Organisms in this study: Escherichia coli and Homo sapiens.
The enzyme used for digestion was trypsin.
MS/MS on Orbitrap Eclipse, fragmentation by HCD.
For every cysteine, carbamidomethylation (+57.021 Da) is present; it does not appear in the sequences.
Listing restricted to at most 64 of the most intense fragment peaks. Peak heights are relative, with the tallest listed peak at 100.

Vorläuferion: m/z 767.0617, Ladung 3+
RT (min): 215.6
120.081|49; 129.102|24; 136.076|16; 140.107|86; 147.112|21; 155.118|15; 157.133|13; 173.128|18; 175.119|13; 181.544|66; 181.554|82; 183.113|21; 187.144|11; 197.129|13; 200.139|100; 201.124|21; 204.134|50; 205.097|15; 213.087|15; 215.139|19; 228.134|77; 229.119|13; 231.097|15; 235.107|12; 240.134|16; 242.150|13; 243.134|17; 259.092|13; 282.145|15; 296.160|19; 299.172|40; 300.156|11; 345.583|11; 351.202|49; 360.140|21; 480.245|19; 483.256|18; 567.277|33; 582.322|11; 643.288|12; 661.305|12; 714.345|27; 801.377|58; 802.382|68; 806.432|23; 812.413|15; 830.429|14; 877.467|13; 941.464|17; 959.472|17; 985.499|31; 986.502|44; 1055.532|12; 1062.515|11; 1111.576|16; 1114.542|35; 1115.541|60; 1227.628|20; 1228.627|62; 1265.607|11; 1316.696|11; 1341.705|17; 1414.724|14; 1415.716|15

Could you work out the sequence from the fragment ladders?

The uncharged mass of the precursor at m/z 767.0617 (3+) is 2298.163 Da.

Reading the y ions from the C-terminus, with water plus a proton (19.018) as the start:
y1 147.112: +128.094 = K
y2 204.134: +57.022 = G
y3 351.202: +147.068 = F
y4 480.245: +129.043 = E
y5 567.277: +87.032 = S
y6 714.345: +147.068 = F
y7 801.377: +87.032 = S
y ion 985.499: +184.122 = possibly A + L/I
y ion 1114.542: +129.043 = E
y ion 1227.628: +113.086 = L/I
From the last y ion to the intact peptide (MH+): 1071.54 = a gap, left open

Here is the b series, read from the N-terminus and starting from a proton (1.007):
b2 228.134: +227.127 = possibly A + R, or L/I + N, or Q + V
b3 299.172: +71.038 = A
b ion 830.429: +531.257 = a gap, left open
b ion 959.472: +129.043 = E

Between the cleavages of b 959.472 and y 1227.628, by the precursor mass: 113.08 = L/I

Reading, N- to C-terminus: <227.127>A<531.257>ELLE<184.122>SFSEFGK (unresolved stretches are given as masses). Any L could be I.

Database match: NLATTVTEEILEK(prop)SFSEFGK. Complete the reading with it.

NL accounts for the 227.127 gap (calc. 227.127).
TTVTE accounts for the 531.257 gap (calc. 531.254).
K(prop) accounts for the 184.122 gap (calc. 184.121).
Total: 2298.163 Da calculated, 2298.163 Da from the precursor.

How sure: 0.90
Peak labels:
| m/z | ion |
|---|---|
| 147.112 | y1 +K |
| 204.134 | y2 +G |
| 351.202 | y3 +F |
| 480.245 | y4 +E |
| 567.277 | y5 +S |
| 714.345 | y6 +F |
| 801.377 | y7 +S |
| 985.499 | y8 +K(prop) |
| 1114.542 | y9 +E |
| 1227.628 | y10 +L |
| 228.134 | b2 +NL |
| 299.172 | b3 +A |
| 830.429 | b8 |
| 959.472 | b9 +E |
| 129.102 | y1-H2O |
| 282.145 | b3-NH3 |
| 483.256 | b5-H2O |
| 582.322 | b6-H2O |
| 812.413 | b8-H2O |
| 941.464 | b9-H2O |
| 1055.532 | b10-NH3 |
| 200.139 | a2 |
| 173.128 | int. TV-CO |
| 183.113 | int. TV-H2O |
| 201.124 | int. TV |
| 205.097 | int. FG |
| 213.087 | int. TE-H2O |
| 215.139 | int. EI-CO |
| 231.097 | int. TE |
| 235.107 | int. SF |
| 243.134 | int. EI |
| 259.092 | int. EE |
| 360.140 | int. TEE |
| 120.081 | immonium F |